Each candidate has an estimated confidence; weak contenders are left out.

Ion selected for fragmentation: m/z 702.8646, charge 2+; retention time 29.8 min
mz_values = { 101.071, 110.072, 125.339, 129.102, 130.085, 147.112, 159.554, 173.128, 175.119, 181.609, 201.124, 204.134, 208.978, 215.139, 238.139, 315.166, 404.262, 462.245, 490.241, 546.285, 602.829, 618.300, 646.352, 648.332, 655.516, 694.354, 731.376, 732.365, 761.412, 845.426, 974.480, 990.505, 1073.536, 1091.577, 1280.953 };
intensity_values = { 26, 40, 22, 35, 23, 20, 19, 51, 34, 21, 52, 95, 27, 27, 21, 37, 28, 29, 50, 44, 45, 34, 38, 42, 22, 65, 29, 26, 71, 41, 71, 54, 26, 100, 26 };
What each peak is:
* 101.071 = Q immonium
* 110.072 = H immonium
* 129.102 = y1-H2O
* 130.085 = y1-NH3
* 147.112 = y1
* 204.134 = y2
* 315.166 = y3-NH3
* 462.245 = a4
* 490.241 = b4
* 618.300 = b5
* 694.354 = precursor-NH3++
* 731.376 = b6
* 845.426 = b7
* 1073.536 = b9
Best candidate: (pyro)-QLQHQLNEVQGK
Certainty: confident, 99%
Modified residues: cyclisation to pyroglutamate on the N-terminus | Observed mass: 1403.715 Da | Residues whose order the peaks leave open: Q1-H4, E8-V9

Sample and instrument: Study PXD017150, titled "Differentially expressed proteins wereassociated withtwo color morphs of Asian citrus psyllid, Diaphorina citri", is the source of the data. The sample under study is from Diaphorina citri. The proteins underwent trypsin digestion. What were the spectra measured on? Q Exactive.